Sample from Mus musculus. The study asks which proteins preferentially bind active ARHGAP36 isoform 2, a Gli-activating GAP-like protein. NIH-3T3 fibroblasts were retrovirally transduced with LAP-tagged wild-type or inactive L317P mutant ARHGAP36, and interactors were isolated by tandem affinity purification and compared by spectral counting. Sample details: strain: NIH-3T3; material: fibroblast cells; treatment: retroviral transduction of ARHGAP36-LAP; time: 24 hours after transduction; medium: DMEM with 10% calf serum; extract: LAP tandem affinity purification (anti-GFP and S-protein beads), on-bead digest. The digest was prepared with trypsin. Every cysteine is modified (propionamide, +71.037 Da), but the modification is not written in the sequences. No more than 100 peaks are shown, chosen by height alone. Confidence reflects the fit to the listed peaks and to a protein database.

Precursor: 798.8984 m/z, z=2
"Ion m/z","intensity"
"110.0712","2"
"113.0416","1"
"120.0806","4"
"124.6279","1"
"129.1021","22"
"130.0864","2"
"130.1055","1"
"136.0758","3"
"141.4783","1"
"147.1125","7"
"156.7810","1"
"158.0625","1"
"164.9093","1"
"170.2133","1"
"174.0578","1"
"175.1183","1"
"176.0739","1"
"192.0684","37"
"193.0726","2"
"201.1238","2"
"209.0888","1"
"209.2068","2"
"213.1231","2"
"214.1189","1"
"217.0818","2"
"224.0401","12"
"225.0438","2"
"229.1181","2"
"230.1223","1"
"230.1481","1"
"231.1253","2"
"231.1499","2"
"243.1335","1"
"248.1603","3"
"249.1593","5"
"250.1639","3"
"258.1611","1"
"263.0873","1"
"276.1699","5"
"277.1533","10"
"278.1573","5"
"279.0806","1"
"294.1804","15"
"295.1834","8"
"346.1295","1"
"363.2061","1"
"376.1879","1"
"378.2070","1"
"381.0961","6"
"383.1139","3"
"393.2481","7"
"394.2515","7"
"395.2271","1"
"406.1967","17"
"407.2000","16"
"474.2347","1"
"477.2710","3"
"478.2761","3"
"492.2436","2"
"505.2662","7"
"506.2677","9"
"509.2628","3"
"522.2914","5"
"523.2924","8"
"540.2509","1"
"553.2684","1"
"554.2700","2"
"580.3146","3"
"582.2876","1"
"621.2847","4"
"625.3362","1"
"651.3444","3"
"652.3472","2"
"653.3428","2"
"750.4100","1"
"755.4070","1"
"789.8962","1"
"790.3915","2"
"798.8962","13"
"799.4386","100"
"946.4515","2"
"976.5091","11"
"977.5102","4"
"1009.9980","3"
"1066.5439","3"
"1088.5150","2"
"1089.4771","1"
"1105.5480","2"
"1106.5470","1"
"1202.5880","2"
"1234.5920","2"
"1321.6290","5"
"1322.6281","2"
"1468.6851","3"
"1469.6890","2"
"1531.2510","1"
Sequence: KFSEEPEVAANFTK [0.99]
Modified residues: none | Formula: C72H109N17O24 | Calculated monoisotopic mass: 1595.7831 Da | Precursor mass error: -0.6 ppm | Bonds covered: 12 of 13 | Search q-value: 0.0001 | Protein: Nucleolar protein 56 (Nop56, Q9D6Z1) | Species: Mus musculus
Peak annotations: 147.1125 -> y1; 248.1603 -> y2; 395.2271 -> y3; 509.2628 -> y4; 580.3146 -> y5; 651.3444 -> y6; 750.4100 -> y7; 976.5091 -> y9; 1105.5480 -> y10; 1234.5920 -> y11; 1321.6290 -> y12; 1468.6851 -> y13; 276.1699 -> b2; 363.2061 -> b3; 492.2436 -> b4; 621.2847 -> b5; 946.4515 -> b8; 1088.5150 -> b10; 129.1021 -> y1-H2O; 130.0864 -> y1-NH3; 230.1481 -> y2-H2O; 378.2070 -> y3-NH3; 258.1611 -> b2-H2O; 474.2347 -> b4-H2O; 789.8962 -> p-H2O++; 790.3915 -> p-NH3++; 798.8962 -> p++; 582.2876 -> int. PEVAAN; 120.0806 -> Imm-F; 130.1055 -> y1-H2O 13C; 652.3472 -> y6 13C; 977.5102 -> y9 13C; 1106.5470 -> y10 13C; 1322.6281 -> y12 13C; 1469.6890 -> y13 13C